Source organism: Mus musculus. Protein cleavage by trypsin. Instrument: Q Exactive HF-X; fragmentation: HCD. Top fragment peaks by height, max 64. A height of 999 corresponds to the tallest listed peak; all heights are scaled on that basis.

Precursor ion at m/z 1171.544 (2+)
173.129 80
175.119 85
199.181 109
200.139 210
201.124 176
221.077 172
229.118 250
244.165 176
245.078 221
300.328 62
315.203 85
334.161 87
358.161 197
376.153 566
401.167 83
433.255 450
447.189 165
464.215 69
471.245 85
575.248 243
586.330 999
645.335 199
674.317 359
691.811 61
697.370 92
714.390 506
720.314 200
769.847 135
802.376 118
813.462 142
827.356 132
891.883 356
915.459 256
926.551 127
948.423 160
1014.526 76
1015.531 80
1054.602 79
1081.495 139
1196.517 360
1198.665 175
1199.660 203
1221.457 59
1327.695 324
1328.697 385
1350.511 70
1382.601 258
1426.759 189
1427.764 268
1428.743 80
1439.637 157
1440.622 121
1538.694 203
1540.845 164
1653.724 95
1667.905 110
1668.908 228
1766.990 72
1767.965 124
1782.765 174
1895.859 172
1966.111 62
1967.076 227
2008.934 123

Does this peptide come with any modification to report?
No modification to report.

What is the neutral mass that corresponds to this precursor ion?
The calculation (m/z − 1.00728) × 2 returns 2341.073 Da.

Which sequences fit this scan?
RYLPDGSYEDWGVDELIISD [near certain]

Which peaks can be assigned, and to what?
- 221.077: y2
- 334.161: y3
- 358.161: internal DEL
- 401.167: internal GVDE
- 433.255: b3
- 471.245: internal DELI
- 645.335: b5
- 691.811: b11^2
- 720.314: b12^2
- 769.847: b13^2
- 827.356: b14^2
- 891.883: b15^2
- 948.423: b16^2
- 1081.495: b9
- 1196.517: b10
- 1382.601: b11
- 1439.637: b12
- 1538.694: b13
- 1653.724: b14
- 1782.765: b15
- 1895.859: b16
- 2008.934: b17